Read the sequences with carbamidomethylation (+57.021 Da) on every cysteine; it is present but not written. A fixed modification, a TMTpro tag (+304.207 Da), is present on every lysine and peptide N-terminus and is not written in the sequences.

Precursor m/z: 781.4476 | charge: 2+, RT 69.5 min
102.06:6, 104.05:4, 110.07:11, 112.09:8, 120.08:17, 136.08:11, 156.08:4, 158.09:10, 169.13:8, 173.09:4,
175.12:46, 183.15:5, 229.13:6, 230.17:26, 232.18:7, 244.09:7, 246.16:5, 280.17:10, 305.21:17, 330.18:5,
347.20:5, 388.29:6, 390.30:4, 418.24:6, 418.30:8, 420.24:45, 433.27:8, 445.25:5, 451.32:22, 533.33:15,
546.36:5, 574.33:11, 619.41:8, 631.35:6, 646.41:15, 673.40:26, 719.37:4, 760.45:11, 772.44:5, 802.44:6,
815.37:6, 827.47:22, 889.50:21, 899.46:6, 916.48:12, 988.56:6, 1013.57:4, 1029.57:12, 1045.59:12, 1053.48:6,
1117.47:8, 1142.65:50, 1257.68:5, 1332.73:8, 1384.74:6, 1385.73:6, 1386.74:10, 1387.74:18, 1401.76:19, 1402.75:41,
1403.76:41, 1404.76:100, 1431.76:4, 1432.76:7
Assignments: 102.06 = immonium E, 112.09 = immonium R-NH3, 158.09 = y1-NH3, 175.12 = y1, 229.13 = y2-NH3, 246.16 = y2, 305.21 = intact tag, 330.18 = y3-NH3, 347.20 = y3, 418.24 = y4, 420.24 = b1, 533.33 = b2, 574.33 = y6, 646.41 = b3, 673.40 = y7, 760.45 = b4, 772.44 = prec-H2O(2+), 802.44 = y8, 889.50 = b5, 899.46 = y9-NH3, 916.48 = y9, 988.56 = b6, 1029.57 = y10, 1045.59 = b7, 1142.65 = y11
Shortlist:
1) DLLNEVGVATAR	firm, 99%
Formula: C61[13C]7H117N17[15N]2O22
Theoretical neutral mass: 1560.8796 Da
Matched intensity: 42%
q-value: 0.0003
Order taken from the database: none

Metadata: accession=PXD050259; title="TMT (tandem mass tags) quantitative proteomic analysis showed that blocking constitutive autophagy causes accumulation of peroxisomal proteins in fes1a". Sample source (organism): Arabidopsis thaliana. Sample details: material: seedlings; medium: MS solid medium. Proteolytic enzyme: trypsin. Precursors were fragmented using HCD; instrument: Q Exactive HF.